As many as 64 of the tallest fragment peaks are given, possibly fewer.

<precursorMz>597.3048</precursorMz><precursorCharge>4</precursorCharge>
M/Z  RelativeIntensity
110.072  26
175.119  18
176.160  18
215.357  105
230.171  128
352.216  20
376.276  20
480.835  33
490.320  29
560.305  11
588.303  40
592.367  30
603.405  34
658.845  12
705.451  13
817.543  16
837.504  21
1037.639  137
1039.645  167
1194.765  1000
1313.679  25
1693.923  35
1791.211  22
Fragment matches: imm. H 110.072 | y_1 175.119 | intact tag 230.171 | y_7++ 560.305 | b_3 588.303 | y_9 1313.679
Top candidate: (+229.16)-DGWPAM(+15.99)GIHGDK(+229.16)SQQER
P(correct): 90%
PTMs: a TMT 6/10/11-plex tag on the N-terminus, oxidation on M6 and a TMT 6/10/11-plex tag on K12
Elemental formula: C96[13C]8H162N28[15N]2O32S
Precursor error: -0.0 ppm
Explained intensity: 13%
Cleavages seen: 4 of 16
Protein: Probable ATP-dependent RNA helicase DDX5 (DDX5, P17844)
Residues: 364-380
Organism: Homo sapiens
Stretches of unproven order: D1-W3, P4-I8, H9-G10, D11-E16

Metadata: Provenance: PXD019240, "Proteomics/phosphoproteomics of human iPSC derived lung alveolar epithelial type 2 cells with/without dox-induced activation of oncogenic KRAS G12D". Taxon: Homo sapiens. The sample: strain: iPSC line with NKX2-1 GFP and SFTPC tdTomato reporters; material: iPSC-derived alveolar epithelial type 2 cells; genotype: doxycycline-inducible KRAS G12D in AAVS1; extract: whole proteome; tmt mix: doxycycline vs vehicle. Proteins were digested with trypsin. Instrument: Q Exactive HF-X. The software merged each recognised isotope cluster into one peak at charge 1.